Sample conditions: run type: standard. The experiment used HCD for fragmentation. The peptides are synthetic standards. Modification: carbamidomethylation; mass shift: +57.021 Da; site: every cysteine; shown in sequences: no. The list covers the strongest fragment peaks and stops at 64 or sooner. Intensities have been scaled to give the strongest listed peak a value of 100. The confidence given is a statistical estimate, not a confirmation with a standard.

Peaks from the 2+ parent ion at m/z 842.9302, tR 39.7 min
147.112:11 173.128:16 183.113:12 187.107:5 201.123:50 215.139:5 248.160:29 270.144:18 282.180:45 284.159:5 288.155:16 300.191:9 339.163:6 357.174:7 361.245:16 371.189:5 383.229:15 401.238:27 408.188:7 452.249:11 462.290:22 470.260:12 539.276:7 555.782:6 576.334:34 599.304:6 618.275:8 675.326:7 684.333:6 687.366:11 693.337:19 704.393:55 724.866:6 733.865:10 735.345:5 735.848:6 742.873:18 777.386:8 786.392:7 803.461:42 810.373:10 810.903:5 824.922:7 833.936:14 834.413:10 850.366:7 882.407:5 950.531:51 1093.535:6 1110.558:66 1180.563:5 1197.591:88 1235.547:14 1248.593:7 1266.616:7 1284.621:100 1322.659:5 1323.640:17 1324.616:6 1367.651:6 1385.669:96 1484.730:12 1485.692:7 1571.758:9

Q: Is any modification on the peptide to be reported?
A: The answer is no.

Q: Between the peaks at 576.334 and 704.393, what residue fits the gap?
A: It works out to 128.059, which fits glutamine (Q) (residue mass 128.059).

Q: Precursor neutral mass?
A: Using (m/z − 1.00728) × 2, the mass is 1683.846 Da.

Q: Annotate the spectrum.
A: 147.112: y1 +K | 248.160: y2 +T | 361.245: y3 +L | 462.290: y4 +T | 576.334: y5 +N | 704.393: y6 +Q | 803.461: y7 +V | 950.531: y8 +F | 1110.558: y9 +C | 555.782: y9 2+ | 1197.591: y10 +S | 599.304: y10 2+ | 1284.621: y11 +S | 1385.669: y12 +T | 693.337: y12 2+ | 1484.730: y13 +V | 742.873: y13 2+ | 1571.758: y14 +S | 786.392: y14 2+ | 201.123: b2 +IS | 300.191: b3 +V | 401.238: b4 +T | 882.407: b8 | 1324.616: b12 | 687.366: y6-NH3 | 1093.535: y9-NH3 | 1180.563: y10-NH3 | 1266.616: y11-H2O | 1367.651: y12-H2O | 684.333: y12-H2O 2+ | 733.865: y13-H2O 2+ | 777.386: y14-H2O 2+ | 183.113: b2-H2O | 282.180: b3-H2O | 383.229: b4-H2O | 470.260: b5-H2O | 173.128: a2 | 834.413: precursor-NH3 2+ | 187.107: SV internal | 215.139: TL internal | 270.144: SVT-H2O internal | 288.155: SVT internal

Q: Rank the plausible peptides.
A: ISVTSSCFVQNTLTK
Certainty: almost certain, 99%

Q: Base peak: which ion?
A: m/z: 1284.621 | Ion: y11 | Description: the last 11 residues (SSCFVQNTLTK), charge 1+

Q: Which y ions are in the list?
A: y1, y2, y3, y4, y5, y6, y7, y8, y9, y10, y11, y12, y13 and y14.

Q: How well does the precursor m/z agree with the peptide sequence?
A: Theory gives m/z 842.9324; the error is then -2.6 ppm.

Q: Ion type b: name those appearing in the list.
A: b2, b3, b4, b8 and b12.